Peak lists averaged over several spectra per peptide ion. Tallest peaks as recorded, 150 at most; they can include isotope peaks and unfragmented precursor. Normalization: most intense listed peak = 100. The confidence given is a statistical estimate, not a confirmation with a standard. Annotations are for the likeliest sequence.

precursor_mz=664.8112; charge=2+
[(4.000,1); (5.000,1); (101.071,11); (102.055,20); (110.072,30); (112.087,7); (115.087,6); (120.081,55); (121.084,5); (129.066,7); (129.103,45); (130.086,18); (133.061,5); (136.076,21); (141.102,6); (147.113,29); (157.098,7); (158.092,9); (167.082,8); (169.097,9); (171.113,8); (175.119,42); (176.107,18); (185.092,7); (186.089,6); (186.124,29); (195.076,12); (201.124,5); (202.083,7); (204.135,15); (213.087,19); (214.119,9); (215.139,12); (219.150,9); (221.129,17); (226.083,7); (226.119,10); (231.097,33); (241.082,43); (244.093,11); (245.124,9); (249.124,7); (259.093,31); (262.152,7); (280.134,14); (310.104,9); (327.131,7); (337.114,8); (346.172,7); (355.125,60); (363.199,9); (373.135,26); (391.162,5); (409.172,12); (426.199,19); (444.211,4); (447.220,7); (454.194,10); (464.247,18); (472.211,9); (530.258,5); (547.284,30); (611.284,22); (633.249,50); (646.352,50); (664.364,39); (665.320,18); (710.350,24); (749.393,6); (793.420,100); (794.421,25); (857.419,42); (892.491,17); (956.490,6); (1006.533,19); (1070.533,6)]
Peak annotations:
793.420  y7-CH4SO
355.125  b3-H2O
120.081  immonium F
646.352  y6-CH4SO
241.082  b2-H2O
175.119  y1
857.419  y7
231.097  a2
259.093  b2
547.284  y5-CH4SO
373.135  b3
794.421  y7-CH4SO isotope
710.350  y6
611.284  y5
102.055  a1
1006.533  y9-CH4SO
464.247  y4
892.491  y8-CH4SO
454.194  b4-H2O
245.124  y2-NH3
363.199  y3
158.092  y1-NH3
262.152  y2
346.172  y3-NH3
112.087  immonium R-NH3
447.220  y4-NH3
1070.533  y9
956.490  y8
121.084  immonium F isotope
Peptide: EENVFVM(+15.99)TTSR
Reliability: almost certain, 99%
Modified residues: oxidation on M7; Elemental formula: C55H89N15O21S; Explained intensity: 55%; Bond coverage: 9 of 10; Order not shown by the fragments: none

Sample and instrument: The specimen is from Escherichia coli. For these spectra the fragmentation method was HCD.